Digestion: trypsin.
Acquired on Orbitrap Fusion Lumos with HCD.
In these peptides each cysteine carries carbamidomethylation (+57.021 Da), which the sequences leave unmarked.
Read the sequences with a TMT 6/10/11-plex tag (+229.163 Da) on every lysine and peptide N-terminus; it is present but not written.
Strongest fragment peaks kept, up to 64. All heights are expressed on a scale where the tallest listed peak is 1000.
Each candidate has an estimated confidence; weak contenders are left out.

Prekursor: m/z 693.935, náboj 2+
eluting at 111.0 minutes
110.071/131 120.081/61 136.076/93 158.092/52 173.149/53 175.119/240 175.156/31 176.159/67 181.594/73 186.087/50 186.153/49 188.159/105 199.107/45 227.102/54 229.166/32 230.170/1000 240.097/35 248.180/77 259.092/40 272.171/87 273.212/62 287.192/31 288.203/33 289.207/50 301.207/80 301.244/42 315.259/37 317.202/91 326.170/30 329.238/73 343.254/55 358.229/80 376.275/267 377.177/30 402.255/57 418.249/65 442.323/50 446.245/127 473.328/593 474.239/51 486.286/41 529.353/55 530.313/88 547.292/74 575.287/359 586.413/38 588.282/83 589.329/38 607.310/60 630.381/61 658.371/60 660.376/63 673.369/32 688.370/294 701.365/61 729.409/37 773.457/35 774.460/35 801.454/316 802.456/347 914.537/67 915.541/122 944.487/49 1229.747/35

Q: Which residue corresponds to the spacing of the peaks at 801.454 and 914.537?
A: The residue mass of leucine or isoleucine (L/I) is 113.084, which matches the gap of 113.083.

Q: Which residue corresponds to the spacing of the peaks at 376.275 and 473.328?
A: Gap 97.053: proline (P), residue mass 97.053.

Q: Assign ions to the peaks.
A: y1 +K 376.275, y2 +P 473.328, y3 +I 586.413, b1 +S 317.202, b2 +E 446.245, b3 +E 575.287, b4 +I 688.370, b5 +L 801.454, b6 +I 914.537, a1 289.207, a2 418.249, a3 547.292, a4 660.376, a5 773.457, tag ion 230.170, a5 13C 774.460

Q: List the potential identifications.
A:
  SEEILIPK [99%]